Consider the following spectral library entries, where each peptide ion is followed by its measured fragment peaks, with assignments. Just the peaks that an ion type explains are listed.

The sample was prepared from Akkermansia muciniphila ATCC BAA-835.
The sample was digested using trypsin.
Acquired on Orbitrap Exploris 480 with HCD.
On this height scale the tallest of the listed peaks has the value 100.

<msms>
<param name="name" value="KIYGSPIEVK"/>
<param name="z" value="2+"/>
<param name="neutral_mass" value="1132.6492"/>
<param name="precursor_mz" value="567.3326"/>
<mz>1005.561 987.551 892.477 888.483 874.473 870.474 759.439 731.440 729.414 672.395 585.359 558.818 558.326 549.302 531.289 427.218 405.246 387.241 377.256 375.225 357.215 340.187 323.684 246.181 242.186 228.171 225.158 224.175 214.191 211.143 183.149 147.113 136.076 130.086 129.102 102.055 101.107</mz>
<i>32 6 100 15 3 3 7 1 24 5 16 9 2 4 2 2 4 2 2 6 4 6 2 16 9 2 4 5 5 1 2 13 3 5 92 3 5</i>
<annotation>"y9" "b9" "y8" "b8" "y8-H2O" "b8-H2O" "b7" "a7" "y7" "y6" "y5" "precursor-NH3(2+)" "precursor-H2O(2+)" "b5" "b5-H2O" "int. SPIE" "b3" "b3-H2O" "a3" "y3" "y3-H2O" "int. PIE" "b6(2+)" "y2" "b2" "y2-H2O" "b2-NH3" "b2-H2O" "a2" "int. PI" "int. PI-CO" "y1" "imm. Y" "y1-NH3" "y1-H2O" "imm. E" "a1"</annotation>
</msms>
Estimated probability: 0.99

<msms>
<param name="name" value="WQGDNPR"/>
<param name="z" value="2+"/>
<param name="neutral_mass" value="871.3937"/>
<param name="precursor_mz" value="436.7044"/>
<mz>686.321 669.294 558.263 501.236 386.214 334.657 298.119 272.171 255.145 175.119 159.092 112.087</mz>
<i>60 93 100 5 30 6 17 16 11 65 82 7</i>
<annotation>"y6" "y6-NH3" "y5" "y4" "y3" "y6-H2O(2+)" "b2-NH3" "y2" "y2-NH3" "y1" "imm. W" "imm. R-NH3"</annotation>
</msms>
Estimated probability: 0.99